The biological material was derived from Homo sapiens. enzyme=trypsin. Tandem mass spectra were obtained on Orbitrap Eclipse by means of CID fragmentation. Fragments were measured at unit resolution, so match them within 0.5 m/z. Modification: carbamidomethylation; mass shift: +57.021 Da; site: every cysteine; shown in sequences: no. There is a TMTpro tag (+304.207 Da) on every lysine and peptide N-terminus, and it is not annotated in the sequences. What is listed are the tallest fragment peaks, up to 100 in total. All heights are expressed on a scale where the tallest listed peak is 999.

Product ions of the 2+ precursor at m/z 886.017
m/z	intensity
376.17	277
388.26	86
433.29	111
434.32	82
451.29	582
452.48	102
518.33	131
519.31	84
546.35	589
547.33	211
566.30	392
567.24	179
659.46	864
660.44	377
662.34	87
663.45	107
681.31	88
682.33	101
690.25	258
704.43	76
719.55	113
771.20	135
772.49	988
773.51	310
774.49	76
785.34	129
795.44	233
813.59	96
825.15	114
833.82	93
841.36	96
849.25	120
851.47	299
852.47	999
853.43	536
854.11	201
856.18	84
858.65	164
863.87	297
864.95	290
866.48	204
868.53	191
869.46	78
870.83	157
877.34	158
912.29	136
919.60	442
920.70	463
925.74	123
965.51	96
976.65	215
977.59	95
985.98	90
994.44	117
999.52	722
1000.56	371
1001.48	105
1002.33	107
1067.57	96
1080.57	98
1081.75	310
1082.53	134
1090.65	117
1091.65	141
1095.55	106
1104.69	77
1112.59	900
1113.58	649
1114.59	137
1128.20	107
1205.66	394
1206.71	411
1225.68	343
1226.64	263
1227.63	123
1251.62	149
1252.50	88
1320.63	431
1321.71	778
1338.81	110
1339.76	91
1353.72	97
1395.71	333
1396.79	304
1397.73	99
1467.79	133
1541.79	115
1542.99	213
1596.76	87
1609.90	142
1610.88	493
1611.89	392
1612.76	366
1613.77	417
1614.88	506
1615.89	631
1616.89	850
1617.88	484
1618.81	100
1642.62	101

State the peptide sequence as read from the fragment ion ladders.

The neutral mass of the precursor (m/z 886.017, 2+) is 1770.019 Da.

y series, reading in from the C-terminus, initial value water plus a proton (19.018):
y1 451.29: +432.27 = K(+304.21)
y2 566.30: +115.01 = D
y3 681.31: +115.01 = D
y4 795.44: +114.13 = N
y5 852.47: +57.03 = G
y6 999.52: +147.05 = F
y7 1112.59: +113.07 = L/I
y8 1225.68: +113.09 = L/I
y9 1338.81: +113.13 = L/I
y10 1395.71: +56.90 = G
Whole peptide (MH+) minus the last y ion: 375.32 = A with the terminal +304.21

Reading the b ions from the N-terminus, with a proton (1.007) as the start:
b1 376.17: +375.16 = A with the terminal +304.21
b2 433.29: +57.12 = G
b3 546.35: +113.06 = L/I
b4 659.46: +113.11 = L/I
b5 772.49: +113.03 = L/I
b6 919.60: +147.11 = F
b7 976.65: +57.05 = G
b8 1090.65: +114.00 = N
b9 1205.66: +115.01 = D
b10 1320.63: +114.97 = D
Last b ion to MH+ minus water: 432.39 = K(+304.21)

The matched peptide reads AGLILFGNDDK and has a calculated mass of 1770.017 Da. The ladders do not distinguish L from I.

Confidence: near certain
Interpreted peaks: 376.17 (b1), 433.29 (b2), 451.29 (y1), 452.48 (y1 M+1), 518.33 (a3), 546.35 (b3), 547.33 (b3 M+1), 566.30 (y2), 567.24 (y2 M+1), 659.46 (b4), 660.44 (b4 M+1), 681.31 (y3), 772.49 (b5), 773.51 (b5 M+1), 795.44 (y4), 852.47 (y5), 853.43 (y5 M+1), 919.60 (b6), 976.65 (b7), 977.59 (b7 M+1), 999.52 (y6), 1000.56 (y6 M+1), 1090.65 (b8), 1095.55 (y7-NH3), 1112.59 (y7), 1113.58 (y7 M+1), 1205.66 (b9), 1225.68 (y8), 1226.64 (y8 M+1), 1320.63 (b10), 1338.81 (y9), 1339.76 (y9 M+1), 1395.71 (y10), 1396.79 (y10 M+1)